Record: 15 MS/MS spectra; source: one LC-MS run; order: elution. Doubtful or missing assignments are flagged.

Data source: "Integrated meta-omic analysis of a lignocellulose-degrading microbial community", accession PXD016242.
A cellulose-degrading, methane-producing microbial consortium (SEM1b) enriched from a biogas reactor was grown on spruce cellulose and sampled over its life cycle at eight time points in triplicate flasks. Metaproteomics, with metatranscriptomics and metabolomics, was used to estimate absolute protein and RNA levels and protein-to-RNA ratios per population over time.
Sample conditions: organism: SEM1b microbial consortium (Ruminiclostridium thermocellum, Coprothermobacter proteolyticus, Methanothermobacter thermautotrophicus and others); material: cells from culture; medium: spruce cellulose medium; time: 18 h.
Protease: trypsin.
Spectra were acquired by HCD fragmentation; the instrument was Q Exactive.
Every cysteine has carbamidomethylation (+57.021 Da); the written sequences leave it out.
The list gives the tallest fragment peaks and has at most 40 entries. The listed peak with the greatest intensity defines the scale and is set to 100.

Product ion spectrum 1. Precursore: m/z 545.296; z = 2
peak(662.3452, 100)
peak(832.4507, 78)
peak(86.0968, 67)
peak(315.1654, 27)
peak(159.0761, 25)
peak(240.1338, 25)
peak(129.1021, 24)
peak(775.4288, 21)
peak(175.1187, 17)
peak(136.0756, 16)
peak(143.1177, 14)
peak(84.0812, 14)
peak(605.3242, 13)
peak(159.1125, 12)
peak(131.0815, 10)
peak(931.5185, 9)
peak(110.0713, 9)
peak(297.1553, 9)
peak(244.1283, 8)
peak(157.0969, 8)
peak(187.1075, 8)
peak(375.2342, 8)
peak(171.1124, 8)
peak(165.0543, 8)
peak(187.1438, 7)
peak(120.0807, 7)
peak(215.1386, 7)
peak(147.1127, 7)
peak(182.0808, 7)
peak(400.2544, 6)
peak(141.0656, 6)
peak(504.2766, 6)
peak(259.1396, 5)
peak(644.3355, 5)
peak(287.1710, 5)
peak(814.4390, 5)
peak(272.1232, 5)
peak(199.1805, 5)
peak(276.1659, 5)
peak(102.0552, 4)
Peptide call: no confident match

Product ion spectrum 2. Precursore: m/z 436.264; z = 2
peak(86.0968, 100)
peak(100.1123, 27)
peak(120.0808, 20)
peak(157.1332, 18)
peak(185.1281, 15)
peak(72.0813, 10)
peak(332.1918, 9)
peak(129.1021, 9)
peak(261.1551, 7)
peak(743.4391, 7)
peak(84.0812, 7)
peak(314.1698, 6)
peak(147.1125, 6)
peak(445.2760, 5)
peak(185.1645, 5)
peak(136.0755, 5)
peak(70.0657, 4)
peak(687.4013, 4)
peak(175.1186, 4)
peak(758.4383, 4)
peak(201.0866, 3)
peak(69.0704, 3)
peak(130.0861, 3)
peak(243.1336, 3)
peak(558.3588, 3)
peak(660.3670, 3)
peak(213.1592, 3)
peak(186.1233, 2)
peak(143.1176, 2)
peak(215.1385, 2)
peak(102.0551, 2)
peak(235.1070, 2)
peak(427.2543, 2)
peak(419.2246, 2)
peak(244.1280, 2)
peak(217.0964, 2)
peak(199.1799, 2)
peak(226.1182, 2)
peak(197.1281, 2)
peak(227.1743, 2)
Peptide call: IAEIIANK
P(correct): 0.99
Elemental formula: C39H70N10O12 | Intensity explained: 67% | Cleavages seen: 7 of 7 | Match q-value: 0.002 | Source protein: Probable tRNA sulfurtransferase (thiI, A3DEB6) | Order not shown by the fragments: none
Identified fragments:
imm L/I: 86.0968
a2+: 157.1332
b2+: 185.1281
y3+: 332.1918
y1-H2O+: 129.1021
y2+: 261.1551
imm K-NH3: 84.0812
b3+: 314.1698
y1+: 147.1125
y4+: 445.2760
y6+: 687.4013
y7+: 758.4383
internal-AE: 201.0866
y1-NH3+: 130.0861
internal-EI: 243.1336
y5+: 558.3588
internal-EI-CO: 215.1385
imm E: 102.0551
b4+: 427.2543
y2-NH3+: 244.1280
internal-II-CO: 199.1799
internal-II: 227.1743

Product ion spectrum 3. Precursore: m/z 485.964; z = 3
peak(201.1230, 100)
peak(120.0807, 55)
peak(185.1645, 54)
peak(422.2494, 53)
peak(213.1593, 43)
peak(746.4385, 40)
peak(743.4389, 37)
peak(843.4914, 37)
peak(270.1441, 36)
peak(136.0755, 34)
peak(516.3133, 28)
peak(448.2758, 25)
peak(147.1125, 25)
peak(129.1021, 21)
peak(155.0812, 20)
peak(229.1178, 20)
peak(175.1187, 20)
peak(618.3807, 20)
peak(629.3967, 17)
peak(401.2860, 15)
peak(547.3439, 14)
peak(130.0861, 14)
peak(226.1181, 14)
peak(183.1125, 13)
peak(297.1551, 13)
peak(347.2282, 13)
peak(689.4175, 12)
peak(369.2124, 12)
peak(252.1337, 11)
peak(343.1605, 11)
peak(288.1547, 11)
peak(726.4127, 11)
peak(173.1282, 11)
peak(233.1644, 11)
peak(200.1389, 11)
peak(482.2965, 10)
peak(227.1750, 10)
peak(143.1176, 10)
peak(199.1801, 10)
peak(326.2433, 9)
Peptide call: VLLSSLPGAAVTSIK
P(correct): 0.99
Elemental formula: C66H118N16O20 | Intensity explained: 50% | Cleavages seen: 10 of 14 | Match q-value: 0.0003 | Order not shown by the fragments: V1-L2, S4-L6, S13-I14
Identified fragments:
a2+: 185.1645
y9++: 422.2494
b2+: 213.1593
y8+: 746.4385
y9+: 843.4914
internal-LSS-H2O: 270.1441
y4+: 448.2758
y1+: 147.1125
y1-H2O+: 129.1021
y6+: 618.3807
y5+: 547.3439
y1-NH3+: 130.0861
internal-PGA: 226.1181
internal-PGAA: 297.1551
y3+: 347.2282
y7+: 689.4175
internal-LSS: 288.1547
b5-H2O+: 482.2965
b3+: 326.2433
Further peaks fit a co-eluting peptide: DLNIIDIR, charge 2, m/z 486.28; its peaks: y1+ 175.1187, b2+ 229.1178, b3+ 343.1605, y4+ 516.3133, y5+ 629.3967, y6+ 743.4389

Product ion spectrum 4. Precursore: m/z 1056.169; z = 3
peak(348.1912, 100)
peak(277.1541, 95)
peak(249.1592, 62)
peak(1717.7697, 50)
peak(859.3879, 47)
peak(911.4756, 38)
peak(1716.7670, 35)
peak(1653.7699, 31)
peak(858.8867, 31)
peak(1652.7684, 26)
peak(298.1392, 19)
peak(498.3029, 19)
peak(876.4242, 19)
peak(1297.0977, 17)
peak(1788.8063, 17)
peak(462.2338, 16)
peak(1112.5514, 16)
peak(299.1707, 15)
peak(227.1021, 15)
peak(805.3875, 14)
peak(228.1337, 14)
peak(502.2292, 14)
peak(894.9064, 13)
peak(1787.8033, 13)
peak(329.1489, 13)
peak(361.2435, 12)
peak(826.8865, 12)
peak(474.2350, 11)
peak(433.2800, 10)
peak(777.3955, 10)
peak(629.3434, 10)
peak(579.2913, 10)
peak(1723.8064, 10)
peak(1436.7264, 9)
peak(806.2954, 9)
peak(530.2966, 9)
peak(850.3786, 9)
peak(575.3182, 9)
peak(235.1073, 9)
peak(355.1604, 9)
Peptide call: LYAINPEAGFFGVAPGTSM(ox)DSNPNAMHTIK
P(correct): 0.90
Elemental formula: C140H212N36O44S2 | Intensity explained: 84% | Cleavages seen: 10 of 29 | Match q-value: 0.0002 | Source protein: Phosphoenolpyruvate carboxykinase [GTP] (pckG, A3DJE3) | Order not shown by the fragments: L1-Y2, I4-N5, P6-V13, P15-D20, S21-N22, P23-A25, T28-K30
Identified fragments:
b3+: 348.1912
b2+: 277.1541
a2+: 249.1592
y16+ iso1: 1717.7697
y16++ iso1: 859.3879
y8+: 911.4756
y16+: 1716.7670
y16-CH4SO+ iso1: 1653.7699
y16++: 858.8867
y16-CH4SO+: 1652.7684
internal-PEA: 298.1392
y4+: 498.3029
y17+ iso1: 1788.8063
internal-YAIN: 462.2338
y10+: 1112.5514
internal-AIN: 299.1707
internal-PE: 227.1021
internal-IN: 228.1337
internal-PEAGF: 502.2292
y17+: 1787.8033
y3+: 361.2435
y16-CH4SO++: 826.8865
y5+: 629.3434
y17-CH4SO+: 1723.8064
y16-NH3++: 850.3786
b5+: 575.3182
internal-YA: 235.1073
internal-PEAG: 355.1604

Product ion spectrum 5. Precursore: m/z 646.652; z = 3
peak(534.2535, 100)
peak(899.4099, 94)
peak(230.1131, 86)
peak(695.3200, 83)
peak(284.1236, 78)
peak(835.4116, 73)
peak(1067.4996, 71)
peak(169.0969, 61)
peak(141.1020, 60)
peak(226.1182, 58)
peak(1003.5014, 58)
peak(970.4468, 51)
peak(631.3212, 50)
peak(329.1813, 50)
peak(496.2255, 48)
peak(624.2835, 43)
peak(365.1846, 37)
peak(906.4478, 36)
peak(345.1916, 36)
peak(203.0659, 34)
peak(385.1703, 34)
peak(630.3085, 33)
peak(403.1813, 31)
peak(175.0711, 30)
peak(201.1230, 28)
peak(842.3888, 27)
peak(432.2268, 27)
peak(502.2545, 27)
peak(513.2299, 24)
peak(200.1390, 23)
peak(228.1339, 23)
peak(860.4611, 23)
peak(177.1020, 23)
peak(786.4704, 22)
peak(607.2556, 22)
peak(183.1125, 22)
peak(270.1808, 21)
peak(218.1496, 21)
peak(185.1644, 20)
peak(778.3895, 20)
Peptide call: DSVTQVLGAPAGFAQMM(ox)AK
P(correct): 0.95
Elemental formula: C83H136N22O27S2 | Intensity explained: 91% | Cleavages seen: 12 of 18 | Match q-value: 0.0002 | Source protein: 5,10-methenyltetrahydromethanopterin hydrogenase (hmd, Q50758) | Order not shown by the fragments: D1-S2, V3-T4, Q5-V6, L7-A9, A18-K19
Identified fragments:
y10++: 534.2535
y8+: 899.4099
internal-TQ: 230.1131
y6+: 695.3200
b3-H2O+: 284.1236
y8-CH4SO+: 835.4116
y10+: 1067.4996
internal-AP: 169.0969
internal-AP-CO: 141.1020
internal-GAP: 226.1182
y10-CH4SO+: 1003.5014
y9+: 970.4468
y6-CH4SO+: 631.3212
internal-VTQ: 329.1813
y4+: 496.2255
y5+: 624.2835
y3+: 365.1846
y9-CH4SO+: 906.4478
b2+: 203.0659
b4-H2O+: 385.1703
b6+: 630.3085
b4+: 403.1813
a2+: 175.0711
y2-NH3+: 201.1230
y7+: 842.3888
y4-CH4SO+: 432.2268
y10-CH4SO++: 502.2545
b5-H2O+: 513.2299
y2-H2O+: 200.1390
internal-QV: 228.1339
y5-NH3+: 607.2556
internal-VLG: 270.1808
y2+: 218.1496
y7-CH4SO+: 778.3895

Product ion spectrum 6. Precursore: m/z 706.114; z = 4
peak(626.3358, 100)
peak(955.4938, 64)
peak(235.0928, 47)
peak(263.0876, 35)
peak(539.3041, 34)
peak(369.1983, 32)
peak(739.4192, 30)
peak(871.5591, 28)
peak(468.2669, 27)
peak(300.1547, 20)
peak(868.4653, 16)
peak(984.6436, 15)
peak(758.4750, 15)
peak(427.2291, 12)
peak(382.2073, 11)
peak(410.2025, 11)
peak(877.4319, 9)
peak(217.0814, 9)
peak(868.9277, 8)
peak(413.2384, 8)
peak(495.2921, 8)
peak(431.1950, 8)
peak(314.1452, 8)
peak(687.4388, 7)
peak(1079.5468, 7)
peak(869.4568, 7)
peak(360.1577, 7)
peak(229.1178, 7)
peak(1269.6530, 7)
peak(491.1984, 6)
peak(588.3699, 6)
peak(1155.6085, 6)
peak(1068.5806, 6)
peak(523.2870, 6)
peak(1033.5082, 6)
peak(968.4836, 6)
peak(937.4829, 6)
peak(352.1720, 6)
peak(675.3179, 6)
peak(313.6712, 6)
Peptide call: unidentified

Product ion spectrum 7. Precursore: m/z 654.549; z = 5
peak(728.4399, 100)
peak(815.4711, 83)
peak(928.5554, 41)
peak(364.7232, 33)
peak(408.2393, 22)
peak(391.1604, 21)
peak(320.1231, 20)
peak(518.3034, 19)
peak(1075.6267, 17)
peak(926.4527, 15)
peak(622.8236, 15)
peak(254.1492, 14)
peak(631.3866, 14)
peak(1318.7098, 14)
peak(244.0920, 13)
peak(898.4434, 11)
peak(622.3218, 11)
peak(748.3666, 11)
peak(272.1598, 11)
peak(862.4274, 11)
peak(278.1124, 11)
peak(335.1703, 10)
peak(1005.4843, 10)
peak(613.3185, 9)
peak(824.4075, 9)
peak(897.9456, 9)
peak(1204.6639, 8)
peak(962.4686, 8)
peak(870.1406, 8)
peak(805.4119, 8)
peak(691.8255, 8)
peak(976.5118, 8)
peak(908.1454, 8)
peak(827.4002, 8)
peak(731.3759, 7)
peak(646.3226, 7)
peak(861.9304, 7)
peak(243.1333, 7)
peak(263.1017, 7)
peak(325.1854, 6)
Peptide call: no confident match

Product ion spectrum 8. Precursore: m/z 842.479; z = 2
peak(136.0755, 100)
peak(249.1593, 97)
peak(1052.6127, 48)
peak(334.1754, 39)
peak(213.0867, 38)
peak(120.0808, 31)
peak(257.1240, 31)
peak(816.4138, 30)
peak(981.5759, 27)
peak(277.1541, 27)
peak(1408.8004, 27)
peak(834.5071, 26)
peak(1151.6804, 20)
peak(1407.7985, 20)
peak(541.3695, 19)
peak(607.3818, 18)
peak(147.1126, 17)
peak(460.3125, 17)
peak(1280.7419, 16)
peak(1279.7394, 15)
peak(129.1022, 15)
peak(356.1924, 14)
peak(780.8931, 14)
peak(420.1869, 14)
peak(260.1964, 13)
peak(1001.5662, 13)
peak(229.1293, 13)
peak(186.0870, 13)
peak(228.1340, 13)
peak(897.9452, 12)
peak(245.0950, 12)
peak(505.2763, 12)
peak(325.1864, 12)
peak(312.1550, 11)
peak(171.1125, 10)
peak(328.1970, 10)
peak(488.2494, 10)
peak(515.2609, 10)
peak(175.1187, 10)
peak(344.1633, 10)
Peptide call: no peptide assigned

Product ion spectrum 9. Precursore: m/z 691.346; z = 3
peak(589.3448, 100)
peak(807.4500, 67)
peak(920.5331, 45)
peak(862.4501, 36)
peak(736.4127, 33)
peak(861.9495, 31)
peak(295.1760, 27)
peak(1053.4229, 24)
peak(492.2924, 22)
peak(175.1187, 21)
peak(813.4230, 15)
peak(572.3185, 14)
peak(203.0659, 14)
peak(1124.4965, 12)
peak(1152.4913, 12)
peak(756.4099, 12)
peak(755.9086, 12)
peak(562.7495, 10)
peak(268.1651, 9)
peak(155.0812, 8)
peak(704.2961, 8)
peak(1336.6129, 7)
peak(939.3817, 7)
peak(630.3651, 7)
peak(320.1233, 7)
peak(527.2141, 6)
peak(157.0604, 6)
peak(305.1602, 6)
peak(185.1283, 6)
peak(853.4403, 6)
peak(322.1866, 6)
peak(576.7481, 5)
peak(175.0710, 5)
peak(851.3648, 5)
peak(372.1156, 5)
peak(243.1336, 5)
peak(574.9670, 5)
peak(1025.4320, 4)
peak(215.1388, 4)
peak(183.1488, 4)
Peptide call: no peptide assigned

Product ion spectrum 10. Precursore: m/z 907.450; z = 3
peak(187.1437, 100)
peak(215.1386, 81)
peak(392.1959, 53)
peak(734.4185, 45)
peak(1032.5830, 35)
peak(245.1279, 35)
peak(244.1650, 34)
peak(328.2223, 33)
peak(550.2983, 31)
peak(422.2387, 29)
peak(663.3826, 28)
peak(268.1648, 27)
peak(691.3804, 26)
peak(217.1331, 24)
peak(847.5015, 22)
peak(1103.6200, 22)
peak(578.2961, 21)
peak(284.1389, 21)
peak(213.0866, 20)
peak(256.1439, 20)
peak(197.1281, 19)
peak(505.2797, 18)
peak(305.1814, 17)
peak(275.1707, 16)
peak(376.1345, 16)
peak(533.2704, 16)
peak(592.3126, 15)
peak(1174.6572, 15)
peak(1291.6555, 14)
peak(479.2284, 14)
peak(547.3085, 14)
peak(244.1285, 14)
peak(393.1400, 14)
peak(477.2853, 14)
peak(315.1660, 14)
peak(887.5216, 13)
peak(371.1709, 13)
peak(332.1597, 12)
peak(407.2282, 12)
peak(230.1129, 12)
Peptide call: none found

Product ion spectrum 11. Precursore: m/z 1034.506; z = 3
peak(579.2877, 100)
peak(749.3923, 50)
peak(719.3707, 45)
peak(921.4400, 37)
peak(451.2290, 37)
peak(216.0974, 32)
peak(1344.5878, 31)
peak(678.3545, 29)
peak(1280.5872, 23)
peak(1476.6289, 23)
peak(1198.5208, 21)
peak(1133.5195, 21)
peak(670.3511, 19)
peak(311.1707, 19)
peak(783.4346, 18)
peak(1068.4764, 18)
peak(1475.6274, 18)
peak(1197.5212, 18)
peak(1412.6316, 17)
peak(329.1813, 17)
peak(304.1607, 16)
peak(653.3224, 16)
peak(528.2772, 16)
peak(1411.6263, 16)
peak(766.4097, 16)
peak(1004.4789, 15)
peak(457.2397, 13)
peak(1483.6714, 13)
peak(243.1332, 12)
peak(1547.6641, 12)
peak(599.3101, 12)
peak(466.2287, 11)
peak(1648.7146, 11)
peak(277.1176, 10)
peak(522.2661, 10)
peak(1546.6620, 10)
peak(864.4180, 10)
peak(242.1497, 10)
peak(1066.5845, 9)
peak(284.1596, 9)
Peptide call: NTLQAAALSTILEQTAMFEM(ox)GDAVGAFER
P(correct): 0.99
Elemental formula: C133H213N35O46S2 | Intensity explained: 89% | Cleavages seen: 20 of 28 | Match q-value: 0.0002 | Source protein: Methyl-coenzyme M reductase I subunit beta (mcrB, O27236) | Order not shown by the fragments: N1-T2, S9-T15, E28-R29
Identified fragments:
y5+: 579.2877
y7+: 749.3923
y9+: 921.4400
y3+: 451.2290
b2+: 216.0974
y12+: 1344.5878
y6+: 678.3545
y12-CH4SO+: 1280.5872
y13+ iso1: 1476.6289
y11+ iso1: 1198.5208
y11-CH4SO+: 1133.5195
b7+: 670.3511
b3-H2O+: 311.1707
b8+: 783.4346
y10+: 1068.4764
y13+: 1475.6274
y11+: 1197.5212
y13-CH4SO+ iso1: 1412.6316
b3+: 329.1813
y2+: 304.1607
b7-NH3+: 653.3224
b5+: 528.2772
y13-CH4SO+: 1411.6263
b8-NH3+: 766.4097
y10-CH4SO+: 1004.4789
b4+: 457.2397
internal-LE: 243.1332
y14+ iso1: 1547.6641
b6+: 599.3101
internal-FE: 277.1176
y4+: 522.2661
y14+: 1546.6620
y8+: 864.4180
internal-LQ: 242.1497
b11-H2O+: 1066.5845

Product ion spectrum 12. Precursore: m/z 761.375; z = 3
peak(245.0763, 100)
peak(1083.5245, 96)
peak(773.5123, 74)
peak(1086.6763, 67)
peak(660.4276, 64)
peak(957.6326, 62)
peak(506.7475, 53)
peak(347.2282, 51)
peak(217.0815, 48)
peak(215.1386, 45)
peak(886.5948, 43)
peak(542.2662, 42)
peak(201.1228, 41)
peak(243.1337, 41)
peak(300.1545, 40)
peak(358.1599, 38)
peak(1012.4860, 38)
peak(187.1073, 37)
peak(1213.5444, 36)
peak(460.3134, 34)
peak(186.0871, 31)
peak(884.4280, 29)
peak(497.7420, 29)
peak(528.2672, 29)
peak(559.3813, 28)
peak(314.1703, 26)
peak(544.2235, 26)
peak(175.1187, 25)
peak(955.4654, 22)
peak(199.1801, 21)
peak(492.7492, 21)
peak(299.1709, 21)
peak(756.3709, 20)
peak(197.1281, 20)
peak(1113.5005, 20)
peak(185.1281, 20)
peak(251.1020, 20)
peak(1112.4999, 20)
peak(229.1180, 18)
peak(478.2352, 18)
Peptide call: none found
Some peaks fit a peptide that may have been co-isolated: SM(ox)TGHLLGAAGAIEAIITVLSIK, charge 3, m/z 761.43; its peaks: y3+ 347.2282, y4+ 460.3134, y5+ 559.3813, y6+ 660.4276, b7+ 756.3709, y7+ 773.5123, b9+ 884.4280, y8+ 886.5948, b10+ 955.4654, y9+ 957.6326, b11+ 1012.4860, b12+ 1083.5245, y10+ 1086.6763

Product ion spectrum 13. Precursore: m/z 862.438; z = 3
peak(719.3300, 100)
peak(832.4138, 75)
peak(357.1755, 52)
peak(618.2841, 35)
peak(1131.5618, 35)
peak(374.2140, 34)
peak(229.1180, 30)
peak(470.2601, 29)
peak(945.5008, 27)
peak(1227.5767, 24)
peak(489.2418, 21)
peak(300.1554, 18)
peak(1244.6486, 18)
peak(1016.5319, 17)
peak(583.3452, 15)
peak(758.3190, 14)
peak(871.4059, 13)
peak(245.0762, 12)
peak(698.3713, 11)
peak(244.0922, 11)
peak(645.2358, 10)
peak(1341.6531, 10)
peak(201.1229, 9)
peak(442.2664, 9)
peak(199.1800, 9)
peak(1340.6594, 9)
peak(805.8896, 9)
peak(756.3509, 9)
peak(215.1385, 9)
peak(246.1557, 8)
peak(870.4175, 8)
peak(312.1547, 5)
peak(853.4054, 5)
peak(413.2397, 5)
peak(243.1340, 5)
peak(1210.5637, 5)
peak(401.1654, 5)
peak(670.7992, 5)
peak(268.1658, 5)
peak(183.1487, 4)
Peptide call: unassigned

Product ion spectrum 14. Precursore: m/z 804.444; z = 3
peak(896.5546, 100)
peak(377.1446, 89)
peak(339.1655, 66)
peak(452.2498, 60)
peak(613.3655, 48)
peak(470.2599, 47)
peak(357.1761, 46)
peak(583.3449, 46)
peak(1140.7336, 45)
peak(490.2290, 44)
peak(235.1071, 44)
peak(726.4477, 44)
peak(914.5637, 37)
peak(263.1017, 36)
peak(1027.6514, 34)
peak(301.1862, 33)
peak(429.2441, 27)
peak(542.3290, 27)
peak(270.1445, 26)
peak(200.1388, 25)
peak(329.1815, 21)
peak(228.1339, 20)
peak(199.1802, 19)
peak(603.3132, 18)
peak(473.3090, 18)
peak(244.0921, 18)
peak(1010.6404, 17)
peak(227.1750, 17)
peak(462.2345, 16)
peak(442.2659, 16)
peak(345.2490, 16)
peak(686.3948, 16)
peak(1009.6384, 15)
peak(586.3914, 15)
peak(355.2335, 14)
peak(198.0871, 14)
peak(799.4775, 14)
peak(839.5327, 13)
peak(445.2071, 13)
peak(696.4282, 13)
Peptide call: no peptide assigned

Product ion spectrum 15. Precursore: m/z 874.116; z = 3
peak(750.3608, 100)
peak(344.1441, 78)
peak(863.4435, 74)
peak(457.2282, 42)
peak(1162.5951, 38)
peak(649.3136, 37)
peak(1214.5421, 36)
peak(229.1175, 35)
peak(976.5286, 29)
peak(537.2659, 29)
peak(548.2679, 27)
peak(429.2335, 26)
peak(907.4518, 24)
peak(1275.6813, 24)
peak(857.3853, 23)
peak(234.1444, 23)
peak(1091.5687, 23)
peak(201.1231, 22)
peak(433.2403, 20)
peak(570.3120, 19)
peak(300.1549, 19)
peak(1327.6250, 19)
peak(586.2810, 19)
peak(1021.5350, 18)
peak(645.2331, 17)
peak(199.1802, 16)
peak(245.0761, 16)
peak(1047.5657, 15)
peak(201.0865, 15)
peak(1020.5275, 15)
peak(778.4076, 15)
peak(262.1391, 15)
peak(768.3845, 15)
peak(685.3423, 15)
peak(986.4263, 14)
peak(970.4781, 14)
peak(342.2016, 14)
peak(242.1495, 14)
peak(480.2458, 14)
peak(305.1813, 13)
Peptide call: none found